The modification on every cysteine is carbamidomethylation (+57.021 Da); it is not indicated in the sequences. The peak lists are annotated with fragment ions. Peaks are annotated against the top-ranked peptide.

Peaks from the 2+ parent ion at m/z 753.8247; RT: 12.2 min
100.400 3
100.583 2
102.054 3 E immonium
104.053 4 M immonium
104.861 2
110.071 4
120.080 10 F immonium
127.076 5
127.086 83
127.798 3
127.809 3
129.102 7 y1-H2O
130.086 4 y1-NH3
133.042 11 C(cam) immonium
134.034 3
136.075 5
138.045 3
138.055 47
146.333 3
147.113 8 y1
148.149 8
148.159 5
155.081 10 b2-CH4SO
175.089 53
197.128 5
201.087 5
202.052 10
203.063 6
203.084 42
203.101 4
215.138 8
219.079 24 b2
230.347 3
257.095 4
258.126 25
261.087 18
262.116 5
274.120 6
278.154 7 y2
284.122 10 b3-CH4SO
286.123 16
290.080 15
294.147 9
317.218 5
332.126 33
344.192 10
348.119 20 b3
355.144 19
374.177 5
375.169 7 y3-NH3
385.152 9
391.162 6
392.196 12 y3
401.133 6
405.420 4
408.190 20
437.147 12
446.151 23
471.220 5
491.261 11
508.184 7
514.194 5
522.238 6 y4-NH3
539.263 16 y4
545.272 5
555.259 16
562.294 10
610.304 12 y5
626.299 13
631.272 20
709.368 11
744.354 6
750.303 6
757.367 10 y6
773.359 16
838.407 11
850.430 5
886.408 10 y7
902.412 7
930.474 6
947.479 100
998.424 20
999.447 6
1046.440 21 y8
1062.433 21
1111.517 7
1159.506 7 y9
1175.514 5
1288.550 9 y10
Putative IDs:
1. AM(ox)ELCEFAFNMK - 0.90
2. AMELCEFAFNM(ox)K - 0.05
The peaks do not settle the modification site.
PTMs: oxidation on M2
Elemental formula: C65H99N15O20S3
Calculated monoisotopic mass: 1505.6353 Da
Precursor mass error: -0.3 ppm
Bond coverage: 10 of 11
Measured neutral mass: 1505.635 Da
Residues whose order the peaks leave open: A1-M2

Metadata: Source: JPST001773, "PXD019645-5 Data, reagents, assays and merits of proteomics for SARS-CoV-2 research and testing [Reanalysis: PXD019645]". The peptides come from proteins digested with trypsin. The measurements were made on Orbitrap Fusion Lumos.